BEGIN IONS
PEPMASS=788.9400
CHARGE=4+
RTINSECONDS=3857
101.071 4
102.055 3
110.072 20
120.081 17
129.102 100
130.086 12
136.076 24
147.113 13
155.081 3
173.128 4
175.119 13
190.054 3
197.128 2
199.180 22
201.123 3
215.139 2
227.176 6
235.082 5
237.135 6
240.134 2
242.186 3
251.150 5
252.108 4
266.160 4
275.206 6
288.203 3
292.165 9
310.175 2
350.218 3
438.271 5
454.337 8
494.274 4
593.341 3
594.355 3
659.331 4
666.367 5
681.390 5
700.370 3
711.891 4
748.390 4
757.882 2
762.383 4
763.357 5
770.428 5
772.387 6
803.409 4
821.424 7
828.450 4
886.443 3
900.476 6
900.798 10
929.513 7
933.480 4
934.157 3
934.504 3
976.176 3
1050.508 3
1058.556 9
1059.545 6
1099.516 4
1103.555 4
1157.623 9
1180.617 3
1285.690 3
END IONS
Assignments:
* 129.10 = y1-H2O+
* 136.08 = imm(Y)
* 199.18 = a2+
* 110.07 = imm(H)
* 120.08 = imm(F)
* 147.11 = y1+
* 130.09 = y1-NH3+
* 1157.62 = y10+
* 292.17 = internal YK
* 1058.56 = y9+
* 454.34 = b4+
* 929.51 = y8+
* 900.48 = y23+++
* 227.18 = b2+
* 275.21 = y2+
* 237.14 = internal VH
* 1059.55 = y18-NH3++
* 251.15 = internal HL
* 681.39 = y6+
* 438.27 = y3+
* 828.45 = y7+
* 101.07 = imm(Q)
* 711.89 = y12++
* 933.48 = y24+++
* 494.27 = internal HLDK
* 266.16 = internal HK
* 1103.56 = y19++
* 594.36 = y5+
* 1285.69 = y11+
* 242.19 = internal IK
* 934.50 = b16++
* 976.18 = y25+++
* 350.22 = internal VHL
* 700.37 = y24++++
* 102.06 = imm(E)
Candidates, best first:
1) LIKVHLDKAQQNNVEHKVETFSGVYKK (99%)
PTMs: none
Formula: C142H230N40O41
Intensity explained: 74%
Cleavages seen: 15 of 26
Taxon: Homo sapiens
Measured neutral mass: 3151.731 Da
Order taken from the database: H5-K8, A9-E15, G23-V24

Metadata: The analysed material came from Homo sapiens. The sample: material: peripheral blood mononuclear cells; treatment: inflammatory stimulation; extract: nuclear proteins; method: Q Exactive LC-MS/MS. Protease: trypsin. Fragmentation method: HCD.